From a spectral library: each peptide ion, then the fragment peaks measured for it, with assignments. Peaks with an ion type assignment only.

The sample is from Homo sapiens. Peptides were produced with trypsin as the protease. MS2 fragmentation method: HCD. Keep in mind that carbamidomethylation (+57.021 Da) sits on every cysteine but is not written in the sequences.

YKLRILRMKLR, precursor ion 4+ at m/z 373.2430
[136.08,65] (Imm-Y)
[175.12,21] (y1)
[272.17,12] (b4-H2O^2)
[288.20,14] (y2)
[368.99,7] (prec-NH3^4)
[369.24,5] (prec-NH3^4 isotope)
[400.27,60] (y9^3)
[442.97,100] (y10^3)
[465.31,7] (y7^2)
[534.84,4] (y8-NH3^2)
[591.38,7] (y9-NH3^2)
Reliability: 0.95

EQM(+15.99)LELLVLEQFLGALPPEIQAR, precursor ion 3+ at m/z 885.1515
[101.07,3] (Imm-Q)
[102.06,2] (a1)
[120.08,16] (Imm-F)
[171.11,1] (LG internal)
[175.12,2] (y1)
[240.10,5] (b2-H2O)
[242.15,1] (IQ internal)
[243.13,5] (LE internal)
[258.11,6] (b2)
[276.13,1] (QF internal)
[318.18,1] (FLG internal)
[371.19,9] (LEQ internal)
[387.13,9] (b3-H2O)
[389.22,1] (QFL internal)
[390.17,1] (M(+15.99)LE internal)
[405.73,1] (y7^2)
[470.26,1] (VLEQ internal)
[487.30,1] (y4)
[500.22,6] (b4-H2O)
[518.26,1] (LEQF internal)
[616.34,1] (y5)
[629.26,9] (b5-H2O)
[647.27,2] (b5)
[713.39,4] (y6)
[742.34,5] (b6-H2O)
[760.35,5] (b6)
[810.45,100] (y7)
[855.43,5] (b7-H2O)
[873.44,11] (b7)
[923.53,11] (y8)
[954.50,4] (b8-H2O)
[955.49,1] (b8-NH3)
[972.51,14] (b8)
[994.57,3] (y9)
[1051.59,22] (y10)
[1085.59,6] (b9)
[1164.67,7] (y11)
[1214.64,1] (b10)
Reliability: 0.99

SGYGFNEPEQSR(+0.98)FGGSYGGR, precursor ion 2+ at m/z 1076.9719
[120.08,12] (Imm-F)
[136.08,27] (Imm-Y)
[175.12,11] (y1)
[232.14,6] (y2)
[244.09,11] (NE internal)
[262.12,5] (FN internal)
[289.16,27] (y3)
[319.14,10] (GFN internal)
[337.15,5] (a4)
[355.16,15] (PEQ internal)
[365.15,12] (b4)
[448.18,10] (GFNE internal)
[452.23,15] (y4)
[484.22,22] (a5)
[494.20,11] (b5-H2O)
[512.21,11] (b5)
[539.26,12] (y5)
[596.28,19] (y6)
[609.23,18] (b6-NH3)
[626.26,10] (b6)
[653.30,68] (y7)
[699.82,5] (y13^2)
[700.32,5] (y13^2 isotope)
[737.29,14] (b7-H2O)
[738.28,15] (b7-NH3)
[755.30,36] (b7)
[800.37,65] (y8)
[957.46,14] (y9)
[1027.46,12] (y10-NH3)
[1044.49,29] (y10)
[1155.52,5] (y11-NH3)
[1172.55,14] (y11)
[1381.61,58] (y13-NH3)
[1398.64,100] (y13)
[1510.65,10] (y14-NH3)
[1527.68,10] (y14)
[1641.73,10] (y15)
Reliability: 0.99

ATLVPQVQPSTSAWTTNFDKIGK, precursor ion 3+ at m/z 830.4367
[101.07,4] (Imm-Q)
[120.08,9] (Imm-F)
[129.10,6] (y1-H2O)
[155.08,7] (b2-H2O)
[159.09,9] (Imm-W)
[173.09,8] (b2)
[185.16,11] (LV-CO internal)
[198.12,5] (PQ-CO internal)
[204.13,4] (y2)
[213.16,3] (LV internal)
[215.14,4] (TL internal)
[226.12,34] (PQ internal)
[228.13,6] (QV internal)
[268.16,100] (b3-H2O)
[286.17,29] (b3)
[317.22,4] (y3)
[325.19,20] (VPQ internal)
[357.25,16] (a4)
[385.24,12] (b4)
[445.31,6] (y4)
[453.24,30] (PQVQ internal)
[560.34,3] (y5)
[637.33,3] (PQVQPS internal)
[804.42,2] (y7-NH3)
[821.45,4] (y7)
[826.91,8] (y15^2)
[882.43,7] (y16-NH3^2)
[890.94,3] (y16^2)
[922.49,7] (y8)
[940.48,5] (y17^2)
[1023.54,9] (y9)
[1044.03,3] (y19-H2O^2)
[1044.52,8] (y19-NH3^2)
[1053.03,55] (y19^2)
[1053.53,85] (y19^2 isotope)
[1280.66,3] (y11)
[1652.82,23] (y15)
[1653.82,25] (y15 isotope)
Reliability: 0.99

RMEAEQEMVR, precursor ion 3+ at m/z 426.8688
[158.09,5] (y1-NH3)
[175.12,45] (y1)
[257.16,8] (y2-NH3)
[258.11,5] (EQ internal)
[274.18,22] (y2)
[288.15,11] (b2)
[322.66,12] (y5-H2O^2)
[389.20,11] (a3)
[405.23,68] (y3)
[417.19,75] (b3)
[460.23,22] (a4)
[488.23,100] (b4)
[534.27,77] (y4)
[589.28,13] (a5)
[617.27,65] (b5)
[645.31,31] (y5-NH3)
[662.33,30] (y5)
Reliability: 0.99